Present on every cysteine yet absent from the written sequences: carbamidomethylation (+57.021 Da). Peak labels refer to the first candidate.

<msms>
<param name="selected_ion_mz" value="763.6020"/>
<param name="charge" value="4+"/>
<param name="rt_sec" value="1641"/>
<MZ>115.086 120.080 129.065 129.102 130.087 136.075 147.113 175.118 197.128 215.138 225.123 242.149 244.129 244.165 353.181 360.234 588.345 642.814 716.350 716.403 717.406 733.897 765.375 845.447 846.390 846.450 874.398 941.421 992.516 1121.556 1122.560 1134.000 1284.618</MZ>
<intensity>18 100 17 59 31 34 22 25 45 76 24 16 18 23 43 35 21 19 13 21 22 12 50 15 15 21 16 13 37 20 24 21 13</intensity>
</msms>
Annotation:
y1: 175.118
y3: 360.234
y5: 588.345
y6: 716.403
y7: 845.447
y8: 992.516
y9: 1121.556
y10: 1284.618
y10^2+: 642.814
y11^2+: 716.350
b2-H2O: 225.123
b3-H2O: 353.181
a2: 215.138
int IQ: 242.149
int DK: 244.129
F immonium: 120.080
Y immonium: 136.075
y9 13C: 1122.560
Potential peptides: {"EIQATDKPSFDEDSGFYEFEQLDGKR": "very likely"}
Modifications: none
Formula: C134H195N33O49
Precursor error: +0.2 ppm
Backbone bonds with an ion: 9 of 25
Observed mass: 3050.379 Da

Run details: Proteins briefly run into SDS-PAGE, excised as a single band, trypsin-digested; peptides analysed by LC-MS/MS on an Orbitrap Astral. Experimental condition: material: biological traces on historical clothing; extract: SDS-PAGE single band, trypsin digest. Proteolytic enzyme: trypsin. Tandem mass spectra were obtained on Orbitrap Astral.